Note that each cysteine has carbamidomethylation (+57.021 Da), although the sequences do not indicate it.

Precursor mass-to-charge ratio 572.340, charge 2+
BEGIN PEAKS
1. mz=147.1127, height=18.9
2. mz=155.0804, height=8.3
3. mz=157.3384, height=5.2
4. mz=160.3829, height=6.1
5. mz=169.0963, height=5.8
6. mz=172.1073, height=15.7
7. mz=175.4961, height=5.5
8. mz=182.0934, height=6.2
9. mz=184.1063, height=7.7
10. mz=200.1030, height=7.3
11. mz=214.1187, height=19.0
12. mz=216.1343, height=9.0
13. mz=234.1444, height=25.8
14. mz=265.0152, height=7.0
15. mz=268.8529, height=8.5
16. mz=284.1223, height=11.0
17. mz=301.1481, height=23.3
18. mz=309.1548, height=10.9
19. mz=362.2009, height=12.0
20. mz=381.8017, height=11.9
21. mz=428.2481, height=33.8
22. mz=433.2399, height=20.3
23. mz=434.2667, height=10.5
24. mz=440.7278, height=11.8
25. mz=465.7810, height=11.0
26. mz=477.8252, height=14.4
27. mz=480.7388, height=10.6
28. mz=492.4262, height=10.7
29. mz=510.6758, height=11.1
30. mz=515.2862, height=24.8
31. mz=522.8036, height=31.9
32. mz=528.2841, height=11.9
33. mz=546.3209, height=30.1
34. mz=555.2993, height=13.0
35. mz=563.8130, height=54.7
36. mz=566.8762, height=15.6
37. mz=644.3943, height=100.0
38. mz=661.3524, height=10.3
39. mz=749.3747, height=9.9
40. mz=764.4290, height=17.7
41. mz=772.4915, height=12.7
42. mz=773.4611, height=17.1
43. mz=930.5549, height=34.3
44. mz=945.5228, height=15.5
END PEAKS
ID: VNSAKPISLSK (confidence 0.99)
Mods: none; Elemental formula: C50H90N14O16; Calculated mass: 1142.6659 Da; Intensity explained: 40%
Annotated peaks:
| m/z | ion |
|---|---|
| 147.11 | y1 |
| 214.12 | b2 |
| 216.13 | y2-H2O |
| 234.14 | y2 |
| 284.12 | b3-NH3 |
| 301.15 | b3 |
| 434.27 | y4 |
| 465.78 | y9(2+) |
| 522.80 | y10(2+) |
| 644.39 | y6 |
| 772.49 | y7 |
| 930.55 | y9 |

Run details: The sample derives from Arabidopsis thaliana. Enzymatic digestion was performed using trypsin.